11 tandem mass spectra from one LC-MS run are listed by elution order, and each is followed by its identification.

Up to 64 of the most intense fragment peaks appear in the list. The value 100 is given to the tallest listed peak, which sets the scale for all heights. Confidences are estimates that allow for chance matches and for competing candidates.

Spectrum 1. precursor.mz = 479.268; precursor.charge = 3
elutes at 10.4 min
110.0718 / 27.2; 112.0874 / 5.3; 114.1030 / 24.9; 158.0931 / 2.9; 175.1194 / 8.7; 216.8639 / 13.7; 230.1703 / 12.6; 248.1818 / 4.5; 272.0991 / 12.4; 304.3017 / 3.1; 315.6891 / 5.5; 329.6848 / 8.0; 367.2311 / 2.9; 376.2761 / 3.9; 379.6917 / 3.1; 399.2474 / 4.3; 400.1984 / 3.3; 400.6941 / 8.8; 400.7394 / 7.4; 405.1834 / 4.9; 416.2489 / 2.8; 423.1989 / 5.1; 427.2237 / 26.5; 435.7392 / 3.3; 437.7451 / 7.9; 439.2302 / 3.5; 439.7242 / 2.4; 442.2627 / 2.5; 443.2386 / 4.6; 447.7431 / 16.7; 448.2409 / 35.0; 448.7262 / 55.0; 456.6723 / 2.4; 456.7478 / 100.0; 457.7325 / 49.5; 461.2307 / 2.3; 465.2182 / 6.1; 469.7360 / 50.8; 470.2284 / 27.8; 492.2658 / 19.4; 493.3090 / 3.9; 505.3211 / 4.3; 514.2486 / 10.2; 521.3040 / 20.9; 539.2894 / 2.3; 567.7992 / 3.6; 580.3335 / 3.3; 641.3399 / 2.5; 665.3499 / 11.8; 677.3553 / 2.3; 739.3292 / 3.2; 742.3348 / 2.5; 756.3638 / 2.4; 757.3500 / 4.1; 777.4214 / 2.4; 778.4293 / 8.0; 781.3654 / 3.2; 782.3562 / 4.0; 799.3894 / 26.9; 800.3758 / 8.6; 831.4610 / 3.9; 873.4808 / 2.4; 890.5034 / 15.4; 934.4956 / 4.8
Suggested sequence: [TMT6plex]-GPHHLC[Carbamidomethyl]EK[TMT6plex]
Estimated confidence: 90%
PTMs: a TMT 6/10/11-plex tag on the N-terminus, carbamidomethylation on C6 and a TMT 6/10/11-plex tag on K8
Elemental formula: C57[13C]8H104N16[15N]2O16S
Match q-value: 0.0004
Neutral mass: 1434.782 Da
Identified fragments: 376.28 is y1, 505.32 is y2, 665.35 is y3, 778.43 is y4, 521.30 is b3, 329.68 is b4++, 493.31 is a3, 110.07 is immonium H, 230.17 is cleaved tag

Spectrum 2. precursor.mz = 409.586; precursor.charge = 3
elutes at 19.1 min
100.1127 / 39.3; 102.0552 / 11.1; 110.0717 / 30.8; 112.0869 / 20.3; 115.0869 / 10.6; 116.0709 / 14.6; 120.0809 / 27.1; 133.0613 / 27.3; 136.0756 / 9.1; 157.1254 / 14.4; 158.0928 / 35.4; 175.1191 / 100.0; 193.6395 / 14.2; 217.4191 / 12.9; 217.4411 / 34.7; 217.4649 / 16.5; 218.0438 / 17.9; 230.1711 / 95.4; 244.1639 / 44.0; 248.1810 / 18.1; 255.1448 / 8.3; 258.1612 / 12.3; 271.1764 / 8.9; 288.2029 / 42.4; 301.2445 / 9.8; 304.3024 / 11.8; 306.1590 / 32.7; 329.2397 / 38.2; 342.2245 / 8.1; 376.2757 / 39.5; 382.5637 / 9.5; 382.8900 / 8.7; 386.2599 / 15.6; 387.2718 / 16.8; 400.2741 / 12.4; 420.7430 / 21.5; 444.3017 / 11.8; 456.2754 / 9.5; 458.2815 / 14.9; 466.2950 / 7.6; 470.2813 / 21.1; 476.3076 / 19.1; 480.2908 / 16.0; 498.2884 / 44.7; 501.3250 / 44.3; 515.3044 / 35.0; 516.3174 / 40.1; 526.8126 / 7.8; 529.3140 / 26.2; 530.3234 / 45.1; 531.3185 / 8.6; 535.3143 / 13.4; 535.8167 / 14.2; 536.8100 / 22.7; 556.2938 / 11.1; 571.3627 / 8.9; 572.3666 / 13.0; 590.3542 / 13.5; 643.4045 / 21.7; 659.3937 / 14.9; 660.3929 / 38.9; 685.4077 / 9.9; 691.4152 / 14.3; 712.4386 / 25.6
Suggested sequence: [TMT6plex]-REPVEVLR
Estimated confidence: 99%
PTMs: a TMT 6/10/11-plex tag on the N-terminus
Elemental formula: C51[13C]4H96N15[15N]O15
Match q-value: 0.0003
Organism: Rattus norvegicus
Neutral mass: 1225.736 Da
Identified fragments: 175.12 is y1, 288.20 is y2, 387.27 is y3, 516.32 is y4, 712.44 is y6, 193.64 is b1++, 258.16 is b2++, 420.74 is b5++, 470.28 is b6++, 158.09 is y1-NH3, 271.18 is y2-NH3, 498.29 is b2-NH3, 102.06 is immonium E, 112.09 is immonium R-NH3, 230.17 is cleaved tag

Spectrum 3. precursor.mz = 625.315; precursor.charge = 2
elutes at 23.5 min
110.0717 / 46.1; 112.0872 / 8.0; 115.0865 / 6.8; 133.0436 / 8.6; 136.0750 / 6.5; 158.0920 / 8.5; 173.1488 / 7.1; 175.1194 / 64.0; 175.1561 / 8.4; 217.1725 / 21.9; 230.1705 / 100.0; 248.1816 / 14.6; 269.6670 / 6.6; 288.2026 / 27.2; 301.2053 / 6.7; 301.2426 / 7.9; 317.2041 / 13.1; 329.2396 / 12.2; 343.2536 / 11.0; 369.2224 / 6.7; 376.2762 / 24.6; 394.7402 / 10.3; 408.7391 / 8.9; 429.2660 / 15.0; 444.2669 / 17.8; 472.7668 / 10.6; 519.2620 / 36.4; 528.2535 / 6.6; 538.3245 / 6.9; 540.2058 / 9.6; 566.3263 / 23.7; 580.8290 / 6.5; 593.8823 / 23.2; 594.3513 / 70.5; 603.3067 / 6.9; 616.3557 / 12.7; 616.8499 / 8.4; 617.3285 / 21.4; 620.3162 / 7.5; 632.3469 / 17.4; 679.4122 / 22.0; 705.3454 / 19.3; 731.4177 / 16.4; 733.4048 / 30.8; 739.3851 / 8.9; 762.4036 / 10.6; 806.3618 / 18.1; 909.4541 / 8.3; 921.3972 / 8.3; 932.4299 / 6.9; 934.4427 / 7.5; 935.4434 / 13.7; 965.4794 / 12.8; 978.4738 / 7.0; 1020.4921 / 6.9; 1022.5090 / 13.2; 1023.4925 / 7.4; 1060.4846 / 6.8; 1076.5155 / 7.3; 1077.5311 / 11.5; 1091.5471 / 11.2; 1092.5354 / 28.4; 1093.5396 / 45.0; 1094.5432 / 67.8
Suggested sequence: [TMT6plex]-VDTC[Carbamidomethyl]PC[Carbamidomethyl]LR
Estimated confidence: 99%
PTMs: a TMT 6/10/11-plex tag on the N-terminus, carbamidomethylation on C4 and carbamidomethylation on C6
Elemental formula: C48[13C]4H89N14[15N]O16S2
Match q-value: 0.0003
Organism: Rattus norvegicus
Neutral mass: 1248.615 Da
Identified fragments: 175.12 is y1, 288.20 is y2, 806.36 is y6, 921.40 is y7, 329.24 is b1, 444.27 is b2, 705.35 is b4, 158.09 is y1-NH3, 301.24 is a1, 112.09 is immonium R-NH3, 133.04 is immonium C(cam), 230.17 is cleaved tag

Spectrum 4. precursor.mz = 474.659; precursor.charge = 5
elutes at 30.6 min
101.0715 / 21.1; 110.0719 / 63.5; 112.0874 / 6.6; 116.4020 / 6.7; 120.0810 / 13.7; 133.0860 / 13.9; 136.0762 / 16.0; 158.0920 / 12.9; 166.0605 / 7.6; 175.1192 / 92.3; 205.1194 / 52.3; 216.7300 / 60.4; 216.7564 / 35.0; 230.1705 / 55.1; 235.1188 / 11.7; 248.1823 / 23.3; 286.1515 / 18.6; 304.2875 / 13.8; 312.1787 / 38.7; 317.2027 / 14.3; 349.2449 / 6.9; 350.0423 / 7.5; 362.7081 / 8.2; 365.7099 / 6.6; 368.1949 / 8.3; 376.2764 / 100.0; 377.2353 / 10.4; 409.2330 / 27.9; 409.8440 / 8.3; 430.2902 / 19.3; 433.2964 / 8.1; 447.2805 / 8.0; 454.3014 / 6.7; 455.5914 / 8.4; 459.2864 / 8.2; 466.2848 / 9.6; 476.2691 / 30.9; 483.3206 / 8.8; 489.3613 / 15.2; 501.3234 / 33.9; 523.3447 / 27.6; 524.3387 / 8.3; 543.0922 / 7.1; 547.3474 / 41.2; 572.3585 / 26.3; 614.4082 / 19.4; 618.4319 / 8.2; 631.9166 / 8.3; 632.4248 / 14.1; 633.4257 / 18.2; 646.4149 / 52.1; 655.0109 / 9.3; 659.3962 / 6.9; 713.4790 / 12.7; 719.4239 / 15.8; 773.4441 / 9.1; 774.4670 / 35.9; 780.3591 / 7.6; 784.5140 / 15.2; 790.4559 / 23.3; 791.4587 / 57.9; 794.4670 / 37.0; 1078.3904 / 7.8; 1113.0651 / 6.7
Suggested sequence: [TMT6plex]-SLALVAHTGYLPHQQDPHR
Estimated confidence: 99%
PTMs: a TMT 6/10/11-plex tag on the N-terminus
Elemental formula: C103[13C]4H166N31[15N]O29
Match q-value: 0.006
Organism: Rattus norvegicus
Neutral mass: 2368.259 Da
Identified fragments: 175.12 is y1, 312.18 is y2, 409.23 is y3, 205.12 is y3++, 317.20 is b1, 430.29 is b2, 501.32 is b3, 614.41 is b4, 713.48 is b5, 784.51 is b6, 158.09 is y1-NH3, 101.07 is immonium Q, 110.07 is immonium H, 112.09 is immonium R-NH3, 136.08 is immonium Y, 230.17 is cleaved tag

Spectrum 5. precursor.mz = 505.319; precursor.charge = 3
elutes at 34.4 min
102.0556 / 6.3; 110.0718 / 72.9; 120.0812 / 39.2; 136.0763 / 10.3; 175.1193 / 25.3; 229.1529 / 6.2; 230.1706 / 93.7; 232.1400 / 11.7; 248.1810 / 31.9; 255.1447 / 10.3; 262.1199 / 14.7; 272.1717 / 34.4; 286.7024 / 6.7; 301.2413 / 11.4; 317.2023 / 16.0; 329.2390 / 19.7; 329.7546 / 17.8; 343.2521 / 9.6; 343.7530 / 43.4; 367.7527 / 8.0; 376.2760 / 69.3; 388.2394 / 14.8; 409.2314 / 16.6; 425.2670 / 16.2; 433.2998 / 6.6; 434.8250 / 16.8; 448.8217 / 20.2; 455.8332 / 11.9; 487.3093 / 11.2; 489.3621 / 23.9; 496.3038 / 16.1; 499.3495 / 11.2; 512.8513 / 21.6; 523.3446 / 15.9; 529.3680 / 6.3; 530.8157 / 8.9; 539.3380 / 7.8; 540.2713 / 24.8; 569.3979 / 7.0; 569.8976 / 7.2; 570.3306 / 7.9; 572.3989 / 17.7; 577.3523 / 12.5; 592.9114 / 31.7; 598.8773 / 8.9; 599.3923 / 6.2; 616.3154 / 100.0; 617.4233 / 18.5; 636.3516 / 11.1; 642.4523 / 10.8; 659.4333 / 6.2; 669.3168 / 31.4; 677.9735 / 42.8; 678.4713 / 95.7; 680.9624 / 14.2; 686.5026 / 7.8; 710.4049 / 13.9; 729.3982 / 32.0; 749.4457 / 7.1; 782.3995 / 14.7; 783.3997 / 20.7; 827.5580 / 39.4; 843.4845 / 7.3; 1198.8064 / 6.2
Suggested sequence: [TMT6plex]-K[TMT6plex]FAADFK[TMT6plex]
Estimated confidence: 90%
PTMs: a TMT 6/10/11-plex tag on the N-terminus, a TMT 6/10/11-plex tag on K1 and a TMT 6/10/11-plex tag on K7
Elemental formula: C64[13C]12H119N12[15N]3O16
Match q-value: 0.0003
Organism: Rattus norvegicus
Neutral mass: 1512.935 Da
Identified fragments: 376.28 is y1, 523.34 is y2, 367.75 is b2++, 496.30 is b5++, 120.08 is immonium F, 230.17 is cleaved tag
Another precursor seems to contribute: [TMT6plex]-SPSDILEMHPR, 3+, precursor 504.27. Ions: 175.12 is y1, 272.17 is y2, 409.23 is y3, 540.27 is y4, 616.32 is b4, 669.32 is y5, 729.40 is b5, 782.40 is y6

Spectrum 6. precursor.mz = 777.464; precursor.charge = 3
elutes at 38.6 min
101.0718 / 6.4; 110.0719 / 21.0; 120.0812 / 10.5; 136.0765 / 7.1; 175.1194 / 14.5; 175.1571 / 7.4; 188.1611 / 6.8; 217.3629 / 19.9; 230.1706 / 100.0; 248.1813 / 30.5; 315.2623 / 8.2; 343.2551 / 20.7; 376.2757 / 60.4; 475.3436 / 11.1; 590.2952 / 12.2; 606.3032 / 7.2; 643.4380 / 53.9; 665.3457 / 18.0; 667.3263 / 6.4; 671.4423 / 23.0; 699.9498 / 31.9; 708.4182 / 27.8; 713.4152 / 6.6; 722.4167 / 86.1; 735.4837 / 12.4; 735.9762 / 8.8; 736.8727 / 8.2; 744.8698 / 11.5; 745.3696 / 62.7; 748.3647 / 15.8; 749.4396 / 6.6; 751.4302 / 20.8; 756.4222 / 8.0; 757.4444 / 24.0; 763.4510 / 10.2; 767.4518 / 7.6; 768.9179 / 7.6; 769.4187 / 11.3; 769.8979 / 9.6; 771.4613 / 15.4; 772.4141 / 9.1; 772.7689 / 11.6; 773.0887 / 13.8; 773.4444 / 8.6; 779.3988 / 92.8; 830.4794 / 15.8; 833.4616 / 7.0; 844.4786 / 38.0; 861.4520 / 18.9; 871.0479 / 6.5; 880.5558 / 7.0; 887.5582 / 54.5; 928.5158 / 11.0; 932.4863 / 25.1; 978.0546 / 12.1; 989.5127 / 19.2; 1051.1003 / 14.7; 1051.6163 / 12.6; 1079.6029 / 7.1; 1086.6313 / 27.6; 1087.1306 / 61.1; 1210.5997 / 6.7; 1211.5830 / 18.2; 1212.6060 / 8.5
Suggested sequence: [TMT6plex]-GSSETGLAGPK[TMT6plex]PFPAVK[TMT6plex]
Estimated confidence: 99%
PTMs: a TMT 6/10/11-plex tag on the N-terminus, a TMT 6/10/11-plex tag on K11 and a TMT 6/10/11-plex tag on K17
Elemental formula: C98[13C]12H179N22[15N]3O29
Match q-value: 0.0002
Organism: Rattus norvegicus
Neutral mass: 2329.370 Da
Identified fragments: 376.28 is y1, 475.34 is y2, 643.44 is y4, 887.56 is y6, 671.44 is y8++, 699.95 is y9++, 871.05 is y13++, 590.30 is b4, 748.36 is b6, 861.45 is b7, 932.49 is b8, 989.51 is b9, 722.42 is b11++, 844.48 is b13++, 928.52 is b15++, 978.05 is b16++, 713.42 is b11-H2O++, 833.46 is a7, 771.46 is parent-H2O+++, 120.08 is immonium F, 230.17 is cleaved tag

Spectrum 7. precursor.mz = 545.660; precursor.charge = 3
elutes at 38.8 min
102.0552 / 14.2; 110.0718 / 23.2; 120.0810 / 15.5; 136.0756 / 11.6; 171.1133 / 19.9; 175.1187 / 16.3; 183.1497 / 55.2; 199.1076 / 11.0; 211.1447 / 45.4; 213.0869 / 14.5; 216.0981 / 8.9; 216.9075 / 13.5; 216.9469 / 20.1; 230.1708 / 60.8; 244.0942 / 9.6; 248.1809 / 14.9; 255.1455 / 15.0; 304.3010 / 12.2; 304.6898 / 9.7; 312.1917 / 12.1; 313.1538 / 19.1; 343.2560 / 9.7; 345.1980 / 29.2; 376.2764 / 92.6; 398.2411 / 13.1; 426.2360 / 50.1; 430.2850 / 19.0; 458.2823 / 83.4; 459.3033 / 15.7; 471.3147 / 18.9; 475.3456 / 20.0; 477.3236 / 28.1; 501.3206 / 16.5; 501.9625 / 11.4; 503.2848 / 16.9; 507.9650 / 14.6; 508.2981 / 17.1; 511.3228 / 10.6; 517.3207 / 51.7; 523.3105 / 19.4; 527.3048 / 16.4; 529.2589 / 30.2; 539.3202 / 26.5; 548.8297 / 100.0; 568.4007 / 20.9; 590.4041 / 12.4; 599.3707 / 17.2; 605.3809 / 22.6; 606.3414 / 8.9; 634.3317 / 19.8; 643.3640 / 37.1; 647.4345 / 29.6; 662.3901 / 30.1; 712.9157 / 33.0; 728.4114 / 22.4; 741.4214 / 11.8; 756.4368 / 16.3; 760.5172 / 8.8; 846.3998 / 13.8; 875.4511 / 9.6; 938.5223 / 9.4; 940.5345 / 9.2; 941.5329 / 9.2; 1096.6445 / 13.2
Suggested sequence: [TMT6plex]-QIQEM[Oxidation]LGLTK[TMT6plex]
Estimated confidence: 98%
PTMs: a TMT 6/10/11-plex tag on the N-terminus, oxidation on M5 and a TMT 6/10/11-plex tag on K10
Elemental formula: C66[13C]8H129N15[15N]2O21S
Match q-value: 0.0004
Neutral mass: 1633.958 Da
Identified fragments: 376.28 is y1, 477.32 is y2, 590.40 is y3, 647.43 is y4, 760.52 is y5, 471.31 is b2, 599.37 is b3, 728.41 is b4, 875.45 is b5, 102.06 is immonium E, 230.17 is cleaved tag

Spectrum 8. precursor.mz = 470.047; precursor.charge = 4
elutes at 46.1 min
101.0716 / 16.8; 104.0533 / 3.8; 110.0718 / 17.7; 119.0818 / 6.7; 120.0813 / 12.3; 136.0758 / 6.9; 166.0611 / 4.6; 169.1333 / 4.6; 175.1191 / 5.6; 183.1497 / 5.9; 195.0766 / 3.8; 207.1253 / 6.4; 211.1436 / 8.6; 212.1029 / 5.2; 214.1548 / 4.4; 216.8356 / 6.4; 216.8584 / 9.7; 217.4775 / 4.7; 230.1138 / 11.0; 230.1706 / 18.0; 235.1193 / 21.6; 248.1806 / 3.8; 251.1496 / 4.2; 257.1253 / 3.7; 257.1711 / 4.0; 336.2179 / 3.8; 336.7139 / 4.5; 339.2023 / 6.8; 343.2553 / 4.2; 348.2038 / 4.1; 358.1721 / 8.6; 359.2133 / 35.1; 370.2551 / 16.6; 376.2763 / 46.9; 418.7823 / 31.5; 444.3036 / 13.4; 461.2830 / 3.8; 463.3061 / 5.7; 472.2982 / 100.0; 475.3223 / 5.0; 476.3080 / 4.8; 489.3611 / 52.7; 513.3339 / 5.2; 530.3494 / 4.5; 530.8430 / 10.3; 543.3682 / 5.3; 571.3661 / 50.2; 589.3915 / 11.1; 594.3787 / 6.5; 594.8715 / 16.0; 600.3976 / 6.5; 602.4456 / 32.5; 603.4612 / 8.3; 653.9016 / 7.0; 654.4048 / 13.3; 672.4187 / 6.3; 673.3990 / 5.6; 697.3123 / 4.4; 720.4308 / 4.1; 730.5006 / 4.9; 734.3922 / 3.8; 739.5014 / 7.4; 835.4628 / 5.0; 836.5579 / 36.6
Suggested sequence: [TMT6plex]-ELVTQQLPHLLK[TMT6plex]
Estimated confidence: 99%
PTMs: a TMT 6/10/11-plex tag on the N-terminus and a TMT 6/10/11-plex tag on K12
Elemental formula: C81[13C]8H151N19[15N]2O22
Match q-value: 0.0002
Neutral mass: 1876.159 Da
Identified fragments: 376.28 is y1, 489.36 is y2, 602.45 is y3, 739.50 is y4, 370.26 is y4++, 836.56 is y5, 418.78 is y5++, 475.32 is y6++, 653.90 is y9++, 359.21 is b1, 472.30 is b2, 571.37 is b3, 672.42 is b4, 530.84 is y7-NH3++, 594.87 is y8-NH3++, 654.40 is b4-H2O, 444.30 is a2, 543.37 is a3, 183.15 is internal LP-CO, 207.13 is internal PH-CO, 211.14 is internal LP, 212.10 is internal TQ-H2O, 230.11 is internal TQ, 235.12 is internal PH, 251.15 is internal HL, 257.13 is internal QQ, 339.20 is internal QLP, 348.20 is internal LPH, 358.17 is internal TQQ, 101.07 is immonium Q, 110.07 is immonium H, 230.17 is cleaved tag

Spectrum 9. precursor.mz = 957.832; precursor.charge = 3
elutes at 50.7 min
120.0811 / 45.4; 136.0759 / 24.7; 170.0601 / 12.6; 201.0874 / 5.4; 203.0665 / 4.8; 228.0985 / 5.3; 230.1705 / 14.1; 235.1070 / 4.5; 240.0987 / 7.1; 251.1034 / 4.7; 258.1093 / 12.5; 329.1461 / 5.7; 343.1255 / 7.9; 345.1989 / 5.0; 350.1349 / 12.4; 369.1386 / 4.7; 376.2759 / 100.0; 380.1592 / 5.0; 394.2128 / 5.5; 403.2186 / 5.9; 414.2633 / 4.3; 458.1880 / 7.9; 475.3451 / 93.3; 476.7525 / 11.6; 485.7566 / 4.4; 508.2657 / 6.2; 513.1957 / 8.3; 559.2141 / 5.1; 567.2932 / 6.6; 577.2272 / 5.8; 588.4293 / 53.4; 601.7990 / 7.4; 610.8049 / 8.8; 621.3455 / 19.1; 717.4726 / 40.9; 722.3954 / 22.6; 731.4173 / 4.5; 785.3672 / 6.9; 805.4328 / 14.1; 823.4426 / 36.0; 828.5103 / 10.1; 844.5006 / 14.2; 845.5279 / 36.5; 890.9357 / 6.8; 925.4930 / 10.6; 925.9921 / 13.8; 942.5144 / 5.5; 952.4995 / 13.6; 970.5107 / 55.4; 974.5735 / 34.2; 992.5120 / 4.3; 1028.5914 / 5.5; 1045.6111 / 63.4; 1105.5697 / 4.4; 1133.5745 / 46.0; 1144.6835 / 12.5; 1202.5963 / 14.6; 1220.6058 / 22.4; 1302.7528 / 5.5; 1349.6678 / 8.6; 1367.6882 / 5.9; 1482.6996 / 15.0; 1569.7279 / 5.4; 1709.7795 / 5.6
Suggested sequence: [TMT6plex]-DYLTTFYSFDSGTVAEQEIVK[TMT6plex]
Estimated confidence: 99%
PTMs: a TMT 6/10/11-plex tag on the N-terminus and a TMT 6/10/11-plex tag on K21
Elemental formula: C126[13C]8H201N25[15N]2O42
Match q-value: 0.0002
Neutral mass: 2870.474 Da
Identified fragments: 376.28 is y1, 475.35 is y2, 588.43 is y3, 717.47 is y4, 845.53 is y5, 974.57 is y6, 1045.61 is y7, 1144.68 is y8, 1302.75 is y10, 345.20 is b1, 508.27 is b2, 621.35 is b3, 722.40 is b4, 823.44 is b5, 970.51 is b6, 1133.57 is b7, 1220.61 is b8, 1367.69 is b9, 1482.70 is b10, 1569.73 is b11, 828.51 is y5-NH3, 414.26 is y5-H2O++, 1028.59 is y7-NH3, 805.43 is b5-H2O, 952.50 is b6-H2O, 1202.60 is b8-H2O, 1349.67 is b9-H2O, 1709.78 is b13-H2O, 942.51 is a6, 201.09 is internal AE, 203.07 is internal DS, 235.11 is internal SF, 240.10 is internal EQ-H2O, 251.10 is internal YS, 258.11 is internal EQ, 329.15 is internal AEQ, 350.13 is internal SFD, 458.19 is internal AEQE, 513.20 is internal YSFD, 120.08 is immonium F, 136.08 is immonium Y, 230.17 is cleaved tag

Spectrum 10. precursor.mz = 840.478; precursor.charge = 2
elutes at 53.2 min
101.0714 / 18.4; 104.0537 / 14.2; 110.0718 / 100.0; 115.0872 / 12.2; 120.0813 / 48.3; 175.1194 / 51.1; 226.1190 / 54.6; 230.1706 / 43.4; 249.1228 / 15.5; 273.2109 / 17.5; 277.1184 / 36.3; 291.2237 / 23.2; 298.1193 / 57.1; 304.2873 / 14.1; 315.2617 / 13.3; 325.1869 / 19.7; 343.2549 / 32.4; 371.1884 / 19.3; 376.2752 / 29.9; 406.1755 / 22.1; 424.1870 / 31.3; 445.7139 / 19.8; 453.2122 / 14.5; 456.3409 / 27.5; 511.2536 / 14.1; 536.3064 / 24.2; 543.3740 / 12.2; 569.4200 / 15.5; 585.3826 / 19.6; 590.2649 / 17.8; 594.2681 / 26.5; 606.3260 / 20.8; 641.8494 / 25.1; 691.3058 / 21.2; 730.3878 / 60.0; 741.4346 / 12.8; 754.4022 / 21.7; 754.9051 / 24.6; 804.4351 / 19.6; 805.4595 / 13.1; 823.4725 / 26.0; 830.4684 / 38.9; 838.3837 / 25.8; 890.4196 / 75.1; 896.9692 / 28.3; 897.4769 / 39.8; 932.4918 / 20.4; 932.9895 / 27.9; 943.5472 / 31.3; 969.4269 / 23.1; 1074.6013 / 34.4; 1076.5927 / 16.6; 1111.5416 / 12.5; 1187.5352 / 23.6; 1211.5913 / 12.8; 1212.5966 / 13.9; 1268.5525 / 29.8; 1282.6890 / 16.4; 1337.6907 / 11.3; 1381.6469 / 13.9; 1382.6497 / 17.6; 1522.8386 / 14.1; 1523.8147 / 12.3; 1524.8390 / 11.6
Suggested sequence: [TMT6plex]-LLLTLTEEEFSR
Estimated confidence: 90%
PTMs: a TMT 6/10/11-plex tag on the N-terminus
Elemental formula: C73[13C]4H127N16[15N]O24
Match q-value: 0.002
Organism: Rattus norvegicus
Neutral mass: 1678.941 Da
Identified fragments: 175.12 is y1, 1111.54 is y9, 1337.69 is y11, 343.25 is b1, 456.34 is b2, 569.42 is b3, 315.26 is a1, 120.08 is immonium F, 230.17 is cleaved tag
Another precursor seems to contribute: [TMT6plex]-LLEMNLMHAPQVADAILGNQMFTHYDR, 4+, precursor 840.18. Ions: 453.21 is y3, 585.38 is b3, 590.26 is y4, 830.47 is b5, 838.38 is y6, 943.55 is b6, 969.43 is y7, 1268.55 is y10, 1282.69 is b9

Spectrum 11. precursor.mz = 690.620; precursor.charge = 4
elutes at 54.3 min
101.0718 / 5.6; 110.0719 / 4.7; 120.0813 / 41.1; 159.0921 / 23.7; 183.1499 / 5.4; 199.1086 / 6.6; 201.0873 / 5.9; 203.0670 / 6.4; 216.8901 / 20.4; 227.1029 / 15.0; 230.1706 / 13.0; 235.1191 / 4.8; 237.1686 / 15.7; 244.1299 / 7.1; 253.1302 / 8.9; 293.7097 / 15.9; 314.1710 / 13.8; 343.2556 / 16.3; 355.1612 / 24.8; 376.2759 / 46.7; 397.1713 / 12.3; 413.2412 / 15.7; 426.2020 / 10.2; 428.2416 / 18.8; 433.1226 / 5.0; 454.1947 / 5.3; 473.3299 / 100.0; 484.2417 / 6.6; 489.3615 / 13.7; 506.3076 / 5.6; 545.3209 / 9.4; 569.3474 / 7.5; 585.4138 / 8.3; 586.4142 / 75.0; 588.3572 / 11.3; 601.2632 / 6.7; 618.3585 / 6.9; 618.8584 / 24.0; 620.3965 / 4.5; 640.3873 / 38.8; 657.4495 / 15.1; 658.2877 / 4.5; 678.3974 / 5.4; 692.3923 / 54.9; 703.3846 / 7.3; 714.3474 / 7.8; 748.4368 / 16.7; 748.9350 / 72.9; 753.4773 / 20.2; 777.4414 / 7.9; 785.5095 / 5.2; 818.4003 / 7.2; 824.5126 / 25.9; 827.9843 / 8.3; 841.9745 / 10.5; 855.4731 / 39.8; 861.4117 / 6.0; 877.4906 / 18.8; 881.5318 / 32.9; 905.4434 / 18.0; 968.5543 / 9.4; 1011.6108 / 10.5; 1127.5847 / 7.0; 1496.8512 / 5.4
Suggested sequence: [TMT6plex]-IPEALAGPPSDFGLFLSDDDPK[TMT6plex]
Estimated confidence: 99%
PTMs: a TMT 6/10/11-plex tag on the N-terminus and a TMT 6/10/11-plex tag on K22
Elemental formula: C121[13C]8H197N25[15N]2O39
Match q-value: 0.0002
Organism: Rattus norvegicus
Neutral mass: 2758.451 Da
Identified fragments: 376.28 is y1, 473.33 is y2, 237.17 is y2++, 588.36 is y3, 703.38 is y4, 905.44 is y6, 343.26 is b1, 569.35 is b3, 640.39 is b4, 753.48 is b5, 824.51 is b6, 881.53 is b7, 314.17 is internal EAL, 397.17 is internal PPSD, 433.12 is internal SDDD, 601.26 is internal PPSDFG, 120.08 is immonium F, 230.17 is cleaved tag

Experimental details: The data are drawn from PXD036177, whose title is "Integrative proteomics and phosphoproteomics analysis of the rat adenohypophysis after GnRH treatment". Origin (species): Rattus norvegicus. Recorded for this sample: material: adenohypophysis; multiplexed conditions: negative control and GnRH (gonadorelin) treated. The digestion used trypsin. Data were collected with HCD fragmentation on Q Exactive HF.